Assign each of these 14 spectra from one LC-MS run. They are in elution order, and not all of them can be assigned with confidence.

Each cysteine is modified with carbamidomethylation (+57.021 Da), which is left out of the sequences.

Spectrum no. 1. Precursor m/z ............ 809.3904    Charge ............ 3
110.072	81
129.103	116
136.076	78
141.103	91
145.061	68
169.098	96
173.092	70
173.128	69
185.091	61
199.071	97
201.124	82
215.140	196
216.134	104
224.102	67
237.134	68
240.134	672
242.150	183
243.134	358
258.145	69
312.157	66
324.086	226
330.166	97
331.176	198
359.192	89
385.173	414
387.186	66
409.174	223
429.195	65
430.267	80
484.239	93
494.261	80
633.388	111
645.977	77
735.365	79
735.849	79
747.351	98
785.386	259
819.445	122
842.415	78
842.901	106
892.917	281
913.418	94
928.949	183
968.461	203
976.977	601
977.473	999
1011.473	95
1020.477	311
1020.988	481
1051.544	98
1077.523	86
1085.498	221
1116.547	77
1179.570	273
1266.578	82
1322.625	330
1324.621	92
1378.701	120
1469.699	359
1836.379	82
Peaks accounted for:
ion	m/z
y1-H2O	129.103
b2	145.061
b3-H2O	240.134
b3	258.145
internal SLE-H2O	312.157
internal SLE	330.166
y2-H2O	331.176
a4	359.192
internal ESPA	385.173
b4	387.186
internal PATDV	484.239
y4	633.388
y12^2+	735.365
y6	819.445
y14^2+	842.415
y15^2+	892.917
y17-NH3^2+	968.461
y17^2+	976.977
y17^2+ isotope	977.473
y18-H2O^2+	1011.473
y18^2+	1020.477
y8	1077.523
y11	1322.625
y12	1469.699
Ranking: {"GSLESPATDVFGSTEEGEKRW[+15.9949]K": "75%"}
Measured neutral mass: 2425.149 Da

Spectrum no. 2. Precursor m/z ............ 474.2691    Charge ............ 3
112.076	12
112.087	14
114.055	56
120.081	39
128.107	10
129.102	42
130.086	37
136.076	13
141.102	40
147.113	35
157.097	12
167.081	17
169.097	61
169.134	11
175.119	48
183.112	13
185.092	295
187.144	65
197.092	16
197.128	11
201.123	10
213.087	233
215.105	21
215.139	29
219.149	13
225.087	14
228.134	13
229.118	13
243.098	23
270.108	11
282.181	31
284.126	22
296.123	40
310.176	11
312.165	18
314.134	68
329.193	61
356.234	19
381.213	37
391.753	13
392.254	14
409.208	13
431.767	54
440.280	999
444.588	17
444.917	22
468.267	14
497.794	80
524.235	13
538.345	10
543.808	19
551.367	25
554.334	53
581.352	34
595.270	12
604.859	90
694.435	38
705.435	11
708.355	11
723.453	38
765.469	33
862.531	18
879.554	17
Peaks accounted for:
ion	m/z
imm. R-NH3	112.087
internal PA-CO	141.102
internal PA	169.097
y1	175.119
a2	185.092
internal TL-CO	187.144
internal TL-H2O	197.128
internal LD-CO	201.123
b2	213.087
internal TL	215.139
internal LD	229.118
internal PAL	282.181
internal DPA	284.126
b3-H2O	296.123
y3-NH3	312.165
b3	314.134
y3	329.193
y6^2+	356.234
y7^2+	391.753
b4-H2O	409.208
y8-NH3^2+	431.767
y8^2+	440.280
parent-H2O^3+	468.267
y9^2+	497.794
b5-H2O	524.235
internal PALLR	551.367
y10^2+	554.334
y5-NH3	581.352
y11^2+	604.859
y6-NH3	694.435
y7-NH3	765.469
y8-NH3	862.531
y8	879.554
Ranking: {"PDTLDPALLRPGR": "99%"}
Formula: C62H105N19O19; Cleavages seen: 8 of 12; Species: Homo sapiens; Measured neutral mass: 1419.785 Da

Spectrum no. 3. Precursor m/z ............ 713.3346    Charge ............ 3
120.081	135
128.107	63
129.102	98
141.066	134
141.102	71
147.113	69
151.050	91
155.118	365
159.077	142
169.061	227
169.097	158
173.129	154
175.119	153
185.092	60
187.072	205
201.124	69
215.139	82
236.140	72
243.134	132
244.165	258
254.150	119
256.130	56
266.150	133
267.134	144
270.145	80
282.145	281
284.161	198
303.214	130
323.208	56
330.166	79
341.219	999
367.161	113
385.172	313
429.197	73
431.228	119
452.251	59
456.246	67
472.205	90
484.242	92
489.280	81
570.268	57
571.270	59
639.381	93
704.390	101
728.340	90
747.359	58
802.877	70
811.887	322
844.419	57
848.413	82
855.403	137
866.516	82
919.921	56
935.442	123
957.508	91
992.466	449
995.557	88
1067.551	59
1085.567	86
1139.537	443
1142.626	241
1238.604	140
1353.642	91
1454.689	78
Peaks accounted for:
ion	m/z
imm. F	120.081
a2	159.077
b2-H2O	169.061
y1	175.119
b2	187.072
y4-H2O^2+	236.140
internal SPA	256.130
internal PAT	270.145
b3-H2O	282.145
y2	303.214
internal SLE	330.166
internal ESPA	385.172
b4	429.197
internal PATDV	484.242
y4	489.280
y10^2+	570.268
y6	747.359
y15-H2O^2+	802.877
y15^2+	811.887
y7	848.413
y16^2+	855.403
y17^2+	919.921
y8	935.442
y9	992.466
y10	1139.537
y11	1238.604
y12	1353.642
y13	1454.689
Ranking: {"[+42.0106]-GSLESPATDVFGSTEEGEKR": "85%"}
Formula: C89H140N24O37; Cleavages seen: 15 of 19; Species: Homo sapiens; Measured neutral mass: 2136.982 Da

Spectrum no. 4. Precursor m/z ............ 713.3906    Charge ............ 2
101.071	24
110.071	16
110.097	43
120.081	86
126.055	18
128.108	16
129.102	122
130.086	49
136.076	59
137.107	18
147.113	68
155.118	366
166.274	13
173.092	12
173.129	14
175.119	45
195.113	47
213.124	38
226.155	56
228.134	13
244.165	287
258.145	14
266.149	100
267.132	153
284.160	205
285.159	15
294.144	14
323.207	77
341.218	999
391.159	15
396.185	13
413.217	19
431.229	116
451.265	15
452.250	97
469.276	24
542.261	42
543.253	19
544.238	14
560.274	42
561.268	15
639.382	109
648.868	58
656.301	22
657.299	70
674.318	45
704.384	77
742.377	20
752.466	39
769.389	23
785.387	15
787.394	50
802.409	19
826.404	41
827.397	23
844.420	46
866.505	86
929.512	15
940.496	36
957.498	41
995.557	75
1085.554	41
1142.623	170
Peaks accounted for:
ion	m/z
imm. Q	101.071
imm. F	120.081
y1-H2O	129.102
y1-NH3	130.086
y1	147.113
internal PP	195.113
y2-H2O	226.155
internal NL	228.134
y2	244.165
b2-H2O	266.149
b2-NH3	267.132
b2	284.160
y3-H2O	323.207
y3	341.218
internal FEN	391.159
b3-H2O	413.217
b3	431.229
y4-H2O	451.265
y4-NH3	452.250
y4	469.276
b4-H2O	542.261
b4	560.274
y6	639.382
b5-H2O	656.301
b5	674.318
parent-H2O^2+	704.384
y7	752.466
b6-H2O	769.389
b6	787.394
b7-H2O	826.404
b7-NH3	827.397
b7	844.420
y8	866.505
a8	929.512
b8	957.498
y9	995.557
b9	1085.554
y10	1142.623
Ranking: {"[+26.0157]-EKFENLGIQPPK": "90%"}
Cleavages seen: 10 of 11; Species: Homo sapiens; Measured neutral mass: 1424.767 Da

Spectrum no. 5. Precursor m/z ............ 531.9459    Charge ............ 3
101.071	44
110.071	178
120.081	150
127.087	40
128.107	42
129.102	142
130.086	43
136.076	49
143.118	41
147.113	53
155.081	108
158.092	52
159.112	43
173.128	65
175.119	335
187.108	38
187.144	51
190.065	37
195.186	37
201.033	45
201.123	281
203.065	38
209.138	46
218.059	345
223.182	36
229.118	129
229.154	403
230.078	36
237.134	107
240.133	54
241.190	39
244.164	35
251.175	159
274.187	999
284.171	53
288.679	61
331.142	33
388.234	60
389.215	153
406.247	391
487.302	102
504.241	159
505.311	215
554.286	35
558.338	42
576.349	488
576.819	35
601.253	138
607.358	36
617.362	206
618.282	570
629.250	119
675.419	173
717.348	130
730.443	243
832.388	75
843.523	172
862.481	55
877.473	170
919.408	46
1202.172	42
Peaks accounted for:
ion	m/z
imm. H	110.071
a1	128.107
y1-NH3	158.092
internal VS-CO	159.112
y1	175.119
internal VS	187.108
internal SD	203.065
internal HV-CO	209.138
internal ND	230.078
internal HV	237.134
a2	241.190
b2-H2O	251.175
y2	274.187
b5^2+	288.679
b3-H2O	388.234
y3	389.215
b3	406.247
b4-H2O	487.302
y4	504.241
b4	505.311
b5-H2O	558.338
b5	576.349
y5-NH3	601.253
y5	618.282
b6	675.419
y6	717.348
y7	832.388
b8	877.473
y8	919.408
Ranking: {"[+42.0106]-LLHVAVSDVNDDVR": "85%"}
Formula: C68H112N20O24; Cleavages seen: 11 of 13; Species: Homo sapiens; Measured neutral mass: 1592.816 Da

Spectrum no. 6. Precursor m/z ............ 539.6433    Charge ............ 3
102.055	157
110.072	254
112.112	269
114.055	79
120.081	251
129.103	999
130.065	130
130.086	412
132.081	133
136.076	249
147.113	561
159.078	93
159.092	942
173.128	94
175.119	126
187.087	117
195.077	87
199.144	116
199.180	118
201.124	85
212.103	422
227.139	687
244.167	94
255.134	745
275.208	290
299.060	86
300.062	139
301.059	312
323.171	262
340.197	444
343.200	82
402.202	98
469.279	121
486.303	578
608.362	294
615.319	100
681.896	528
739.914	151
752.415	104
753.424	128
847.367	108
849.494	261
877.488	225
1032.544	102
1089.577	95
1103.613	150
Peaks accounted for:
ion	m/z
a1	112.112
imm. F	120.081
y1-H2O	129.103
y1-NH3	130.086
imm. Y	136.076
y1	147.113
internal TV-CO	173.128
internal TV	201.124
internal PN	212.103
a2	227.139
b2	255.134
y2	275.208
internal PNK	340.197
b3	402.202
y4-NH3	469.279
y4	486.303
y10^2+	608.362
y11^2+	681.896
y7	849.494
b8	1032.544
Ranking: {"[+26.0157]-LDFLRPYTVPNKK": "75%"}
Measured neutral mass: 1615.908 Da

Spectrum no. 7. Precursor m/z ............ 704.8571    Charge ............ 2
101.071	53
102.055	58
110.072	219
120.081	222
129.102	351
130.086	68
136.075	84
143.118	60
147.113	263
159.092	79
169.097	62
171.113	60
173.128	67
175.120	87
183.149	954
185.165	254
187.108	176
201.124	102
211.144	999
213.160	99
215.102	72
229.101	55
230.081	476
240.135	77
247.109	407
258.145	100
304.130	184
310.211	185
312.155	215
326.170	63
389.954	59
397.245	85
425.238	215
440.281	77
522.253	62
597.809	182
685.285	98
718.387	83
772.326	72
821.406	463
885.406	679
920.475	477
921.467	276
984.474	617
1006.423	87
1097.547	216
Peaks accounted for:
ion	m/z
imm. E	102.055
y1-H2O	129.102
y1-NH3	130.086
y1	147.113
a2	187.108
b2	215.102
y2-H2O	258.145
internal PLV	310.211
b3	312.155
internal DPL	326.170
a4	397.245
b4	425.238
y10^2+	597.809
y5	685.285
y7-CH4SO	821.406
y7	885.406
y8-CH4SO	920.475
y8	984.474
y9	1097.547
Ranking: {"VDPLVSLM[+31.9898]M[+15.9949]VEK": "90%"}
Formula: C60H105N13O21S2; Cleavages seen: 6 of 11; Species: Homo sapiens; Measured neutral mass: 1407.700 Da

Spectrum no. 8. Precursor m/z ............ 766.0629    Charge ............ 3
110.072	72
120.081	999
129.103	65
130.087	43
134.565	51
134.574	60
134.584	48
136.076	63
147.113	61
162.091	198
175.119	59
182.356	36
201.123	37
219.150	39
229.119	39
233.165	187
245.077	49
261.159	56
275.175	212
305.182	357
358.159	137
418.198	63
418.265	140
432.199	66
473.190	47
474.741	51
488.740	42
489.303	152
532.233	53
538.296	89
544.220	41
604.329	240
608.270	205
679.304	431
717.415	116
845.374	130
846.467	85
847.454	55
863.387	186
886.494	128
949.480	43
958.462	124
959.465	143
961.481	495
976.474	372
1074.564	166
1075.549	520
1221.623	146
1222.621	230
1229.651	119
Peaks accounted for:
ion	m/z
imm. H	110.072
imm. F	120.081
y1-H2O	129.103
y1-NH3	130.087
y1	147.113
y4-NH3^2+	201.123
internal ID	229.119
internal FI-CO	233.165
internal DE	245.077
internal FI	261.159
y3	305.182
internal IDE	358.159
y4	418.265
b8^2+	432.199
internal DEID	473.190
b9^2+	488.740
y5	489.303
y6	604.329
b5	608.270
b6	679.304
y7	717.415
b8-H2O	845.374
y8	846.467
b8	863.387
b9-H2O	958.462
b9-H2O isotope	959.465
y9	961.481
b9	976.474
y10	1074.564
b10	1075.549
y11	1221.623
b11	1222.621
Ranking: {"[+42.0106]-VAEEHAPSIVFIDEIDAIGTK": "80%"}
Measured neutral mass: 2295.167 Da

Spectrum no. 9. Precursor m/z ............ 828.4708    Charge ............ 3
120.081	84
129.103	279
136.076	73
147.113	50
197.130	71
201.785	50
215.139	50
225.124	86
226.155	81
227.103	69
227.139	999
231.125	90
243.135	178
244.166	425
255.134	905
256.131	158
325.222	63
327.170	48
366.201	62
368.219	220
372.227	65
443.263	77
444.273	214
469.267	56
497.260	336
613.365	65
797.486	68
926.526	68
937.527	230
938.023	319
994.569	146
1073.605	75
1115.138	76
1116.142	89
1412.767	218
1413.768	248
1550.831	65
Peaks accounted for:
ion	m/z
imm. F	120.081
y1-H2O	129.103
y1	147.113
internal PV	197.130
internal IE-CO	215.139
internal IE-H2O	225.124
y2-H2O	226.155
internal PE	227.103
a2	227.139
internal IE	243.135
y2	244.166
b2	255.134
internal PVK	325.222
b3	368.219
y3	372.227
y4	443.263
a4	469.267
b4	497.260
y6	613.365
y8	797.486
y9	926.526
y17^2+	937.527
y17^2+ isotope	938.023
y10	1073.605
y20^2+	1115.138
y13	1412.767
y13 isotope	1413.768
Ranking: {"[+26.0157]-EVIELPVKHPELFEALGIAQPK": "90%"}
Cleavages seen: 13 of 21; Species: Homo sapiens; Measured neutral mass: 2482.391 Da

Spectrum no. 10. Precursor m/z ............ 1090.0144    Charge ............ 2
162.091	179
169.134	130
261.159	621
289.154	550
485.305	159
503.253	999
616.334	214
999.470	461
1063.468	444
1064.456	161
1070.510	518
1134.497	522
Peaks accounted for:
ion	m/z
a1	162.091
a2	261.159
b2	289.154
b4	503.253
b5	616.334
y9-CH4SO	999.470
y9	1063.468
y10-CH4SO	1070.510
y10	1134.497
Ranking: {"[+42.0106]-FVVDLSDQVAPTDIEEGM[+15.9949]R": "35%"}
Measured neutral mass: 2178.014 Da

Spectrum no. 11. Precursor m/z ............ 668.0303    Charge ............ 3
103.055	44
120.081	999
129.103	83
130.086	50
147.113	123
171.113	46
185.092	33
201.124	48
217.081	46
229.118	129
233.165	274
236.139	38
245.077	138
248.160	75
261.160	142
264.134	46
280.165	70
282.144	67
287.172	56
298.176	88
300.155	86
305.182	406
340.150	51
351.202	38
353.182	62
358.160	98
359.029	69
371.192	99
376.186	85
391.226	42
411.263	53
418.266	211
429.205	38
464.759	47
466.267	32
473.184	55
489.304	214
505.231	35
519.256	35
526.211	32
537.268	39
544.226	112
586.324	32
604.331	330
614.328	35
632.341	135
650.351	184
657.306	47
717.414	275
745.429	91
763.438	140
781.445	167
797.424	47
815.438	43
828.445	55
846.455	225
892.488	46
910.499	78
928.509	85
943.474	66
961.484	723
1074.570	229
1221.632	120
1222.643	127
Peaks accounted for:
ion	m/z
imm. F	120.081
y1-H2O	129.103
y1-NH3	130.086
y1	147.113
internal IG	171.113
internal PS	185.092
y4-NH3^2+	201.124
internal DE-CO	217.081
internal ID	229.118
internal IF-CO	233.165
internal DE	245.077
y2	248.160
internal IF	261.160
internal PSI-H2O	280.165
b2-H2O	282.144
y3-H2O	287.172
internal PSI	298.176
b2	300.155
y3	305.182
internal IDE-H2O	340.150
b3-H2O	353.182
internal IDE	358.160
b3	371.192
internal FID	376.186
b7^2+	391.226
internal PSII	411.263
y4	418.266
b8^2+	464.759
y5	489.304
internal FIDE	505.231
b5-H2O	537.268
y6-H2O	586.324
y6	604.331
b6-H2O	650.351
y7	717.414
b7-H2O	763.438
b7	781.445
y8-H2O	828.445
y8	846.455
b8-H2O	910.499
b8	928.509
y9-H2O	943.474
y9	961.484
y10	1074.570
y11	1221.632
y11 isotope	1222.643
Ranking: {"[+42.0106]-EKAPSIIFIDELDAIGTK": "45%", "EK[+42.0106]APSIIFIDELDAIGTK": "30%"}
Measured neutral mass: 2001.069 Da

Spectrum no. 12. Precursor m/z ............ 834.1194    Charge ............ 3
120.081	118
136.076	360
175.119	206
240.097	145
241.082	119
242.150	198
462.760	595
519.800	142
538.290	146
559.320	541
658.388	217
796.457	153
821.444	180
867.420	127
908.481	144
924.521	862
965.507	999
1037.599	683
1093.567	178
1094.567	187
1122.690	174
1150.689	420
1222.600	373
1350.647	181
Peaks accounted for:
ion	m/z
imm. Y	136.076
y1	175.119
internal LQ	242.150
b7^2+	462.760
y10-H2O^2+	538.290
y5	559.320
y6	658.388
b6	796.457
y7	821.444
y8	908.481
b7	924.521
y9	965.507
b8	1037.599
y10	1093.567
y10 isotope	1094.567
a9	1122.690
b9	1150.689
y11	1222.600
y12	1350.647
Ranking: {"[+42.0106]-LLREELQLLQEQGSYVGEVVR": "75%"}
Measured neutral mass: 2499.336 Da

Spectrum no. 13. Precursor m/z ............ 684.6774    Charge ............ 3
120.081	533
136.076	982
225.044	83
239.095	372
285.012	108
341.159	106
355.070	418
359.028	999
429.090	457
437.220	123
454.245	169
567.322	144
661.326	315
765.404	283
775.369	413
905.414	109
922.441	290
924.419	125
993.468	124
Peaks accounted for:
ion	m/z
imm. F	120.081
imm. Y	136.076
b2	341.159
b3-NH3	437.220
b3	454.245
b4	567.322
y6	661.326
b6-H2O	765.404
y7	775.369
y8-NH3	905.414
y8	922.441
y9	993.468
Ranking: {"[+26.0157]-QWLIDTLYAFNSGNVER": "40%"}
Measured neutral mass: 2051.010 Da

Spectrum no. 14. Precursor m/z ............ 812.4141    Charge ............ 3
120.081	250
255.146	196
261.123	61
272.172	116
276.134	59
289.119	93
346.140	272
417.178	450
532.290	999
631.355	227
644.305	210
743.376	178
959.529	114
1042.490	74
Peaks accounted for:
ion	m/z
imm. F	120.081
y2-NH3	255.146
a2	261.123
y2	272.172
internal FQ	276.134
b2	289.119
b3	346.140
b4	417.178
y4	532.290
y5	631.355
b6	644.305
b7	743.376
y8	959.529
Ranking: {"[+26.0157]-FDGALNVDLTEFQTNLVPYPR": "40%"}
Measured neutral mass: 2434.220 Da

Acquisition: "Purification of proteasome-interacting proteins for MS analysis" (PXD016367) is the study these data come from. Origin (species): Homo sapiens. The study screens for proteins that interact with the proteasome in human HCT116 cells. Cells with an endogenous PSMD6-EGFP-3xFLAG knock-in and untagged wild-type cells were formaldehyde cross-linked, and proteasome complexes were affinity-purified with anti-FLAG beads for LC-MS/MS, with wild type as the background control. Formaldehyde cross-linking, lysis with bortezomib, anti-FLAG agarose pull-down, 3xFLAG peptide elution, decrosslinking in LDS buffer, short SDS-PAGE, in-gel trypsin digestion, LC-MS/MS on Q Exactive. Sample details: strain: HCT116; material: cells; genotype: PSMD6-EGFP-3xFLAG knock-in (homozygous); treatment: formaldehyde cross-linking 0.2%; extract: anti-FLAG pull-down, FLAG peptide elution. The sample was digested using trypsin. Recorded with HCD fragmentation (instrument: Q Exactive).